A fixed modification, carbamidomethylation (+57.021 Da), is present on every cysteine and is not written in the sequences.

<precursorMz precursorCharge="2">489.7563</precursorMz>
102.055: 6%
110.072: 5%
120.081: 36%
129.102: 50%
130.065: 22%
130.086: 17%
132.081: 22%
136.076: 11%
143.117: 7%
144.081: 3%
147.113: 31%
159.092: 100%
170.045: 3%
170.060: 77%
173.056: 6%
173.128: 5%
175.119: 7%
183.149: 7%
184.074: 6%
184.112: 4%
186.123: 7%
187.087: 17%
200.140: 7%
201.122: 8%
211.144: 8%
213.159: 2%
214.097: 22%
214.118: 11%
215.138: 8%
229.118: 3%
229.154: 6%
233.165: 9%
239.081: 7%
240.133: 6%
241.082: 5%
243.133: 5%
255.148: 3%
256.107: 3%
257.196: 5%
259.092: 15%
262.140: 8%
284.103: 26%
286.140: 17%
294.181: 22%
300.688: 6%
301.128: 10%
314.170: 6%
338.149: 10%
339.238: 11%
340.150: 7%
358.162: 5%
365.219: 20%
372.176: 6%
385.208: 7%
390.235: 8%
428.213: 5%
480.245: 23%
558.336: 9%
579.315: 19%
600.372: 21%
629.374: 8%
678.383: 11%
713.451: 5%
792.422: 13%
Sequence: WNVVDAFK, probability 0.99
Calculated monoisotopic mass: 977.4971 Da
Bond coverage: 7 of 7
Annotated peaks:
  159.09 immonium W
  129.10 y1-H2O
  120.08 immonium F
  147.11 y1
  284.10 b2-NH3
  480.25 y4
  294.18 y2
  365.22 y3
  579.32 y5
  130.09 y1-NH3
  286.14 internal VDA
  792.42 y7
  678.38 y6
  301.13 b2
  385.21 internal VVDA
  314.17 internal VVD
  428.21 internal NVVD

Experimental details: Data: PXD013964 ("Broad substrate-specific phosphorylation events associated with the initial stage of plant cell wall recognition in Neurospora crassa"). The biological material was derived from Neurospora crassa. Digestion was done with trypsin. What were the spectra measured on? Q Exactive.